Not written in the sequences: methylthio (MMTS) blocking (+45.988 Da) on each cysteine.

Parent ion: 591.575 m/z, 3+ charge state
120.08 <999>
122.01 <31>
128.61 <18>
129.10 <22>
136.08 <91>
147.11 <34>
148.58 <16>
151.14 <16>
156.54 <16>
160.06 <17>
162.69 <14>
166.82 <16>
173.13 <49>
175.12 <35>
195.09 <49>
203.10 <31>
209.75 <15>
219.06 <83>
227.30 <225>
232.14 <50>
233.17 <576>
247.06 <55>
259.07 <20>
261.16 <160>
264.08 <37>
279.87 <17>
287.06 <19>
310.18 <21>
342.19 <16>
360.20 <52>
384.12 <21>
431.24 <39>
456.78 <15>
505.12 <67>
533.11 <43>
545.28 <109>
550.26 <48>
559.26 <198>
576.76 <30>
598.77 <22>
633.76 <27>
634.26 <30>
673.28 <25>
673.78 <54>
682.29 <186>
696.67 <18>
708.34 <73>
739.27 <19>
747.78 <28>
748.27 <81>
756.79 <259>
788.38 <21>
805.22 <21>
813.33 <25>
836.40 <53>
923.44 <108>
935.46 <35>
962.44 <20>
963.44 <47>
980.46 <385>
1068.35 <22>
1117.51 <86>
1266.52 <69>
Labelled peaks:
m/z 175.12: y1+
m/z 232.14: y2+
m/z 360.20: y3+
m/z 431.24: y4+
m/z 545.28: y5+
m/z 708.34: y6+
m/z 836.40: y7+
m/z 923.44: y8+
m/z 980.46: y9+
m/z 1117.51: y10+
m/z 559.26: y10++
m/z 1266.52: y11+
m/z 633.76: y11++
m/z 682.29: y12++
m/z 756.79: y13++
m/z 813.33: y14++
m/z 261.16: b2+
m/z 342.19: y3-H2O+
m/z 962.44: y9-H2O+
m/z 963.44: y9-NH3+
m/z 550.26: y10-H2O++
m/z 673.28: y12-H2O++
m/z 673.78: y12-NH3++
m/z 747.78: y13-H2O++
m/z 748.27: y13-NH3++
m/z 233.17: a2+
m/z 195.09: internal HG
m/z 219.06: internal CP-CO
m/z 247.06: internal CP
m/z 259.07: internal CH-CO
m/z 287.06: internal CH
m/z 384.12: internal PCH
m/z 533.11: internal CPCH
m/z 120.08: imm F
m/z 136.08: imm Y
m/z 634.26: y11++ isotope
Best match: FLCPCHGSQYNAQGR (99%)
Modified residues: only the fixed ones
Chemical formula: C73H109N23O21S4
Calculated monoisotopic mass: 1771.7051 Da
Share of listed intensity explained: 83%
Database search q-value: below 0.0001
Neutral mass: 1771.703 Da
Order not fixed by the main ion series: none

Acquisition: Sample species: Arabidopsis thaliana. Conditions of this sample: strain: Col-0; material: seedlings, 7-day-old; extract: streptavidin pull-down of biotinylated proteins, on-bead trypsin digest. Enzymatic digestion was performed using trypsin. Data were collected with HCD fragmentation on Orbitrap Exploris 480.